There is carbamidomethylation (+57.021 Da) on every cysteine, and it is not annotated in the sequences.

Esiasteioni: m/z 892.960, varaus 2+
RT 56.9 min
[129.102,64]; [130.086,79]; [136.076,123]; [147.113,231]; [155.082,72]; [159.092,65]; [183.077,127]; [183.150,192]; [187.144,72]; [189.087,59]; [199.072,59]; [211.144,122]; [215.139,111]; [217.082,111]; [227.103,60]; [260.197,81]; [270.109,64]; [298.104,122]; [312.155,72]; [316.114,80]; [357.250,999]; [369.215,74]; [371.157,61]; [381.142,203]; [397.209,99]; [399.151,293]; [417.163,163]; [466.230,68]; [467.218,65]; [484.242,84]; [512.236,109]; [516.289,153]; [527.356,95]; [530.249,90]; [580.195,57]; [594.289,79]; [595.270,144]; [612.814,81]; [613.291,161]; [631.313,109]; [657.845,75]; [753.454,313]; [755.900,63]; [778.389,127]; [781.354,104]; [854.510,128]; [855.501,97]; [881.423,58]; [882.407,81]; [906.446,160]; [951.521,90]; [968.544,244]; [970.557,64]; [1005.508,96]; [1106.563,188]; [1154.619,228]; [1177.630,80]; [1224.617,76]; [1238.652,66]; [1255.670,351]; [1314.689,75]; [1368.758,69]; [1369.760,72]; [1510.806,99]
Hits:
* EADTLTWNTPEGIPIK 0.99
Mods: none
Calculated mass: 1783.8992 Da
Bond coverage: 10 of 15
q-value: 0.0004
Order taken from the database: E1-D3, N8-T9, P10-E11, G12-I13
Peak identities: y1-H2O (129.102); y1-NH3 (130.086); y1 (147.113); imm(W) (159.092); b2-H2O (183.077); internal IP-CO (183.150); internal TL-CO (187.144); internal DT-CO (189.087); internal DT-H2O (199.072); internal IP (211.144); internal TL (215.139); internal DT (217.082); internal PE (227.103); y2 (260.197); b3-H2O (298.104); b3 (316.114); y3 (357.250); internal PEGI (397.209); b4-H2O (399.151); b4 (417.163); b5-H2O (512.236); y5 (527.356); b5 (530.249); y7 (753.454); y9-NH3 (951.521); y9 (968.544); y10 (1154.619); y11-NH3 (1238.652); y11 (1255.670); y12 (1368.758); y12 M+1 (1369.760)

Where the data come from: The peptides result from digestion with trypsin. Fragmentation was done with HCD.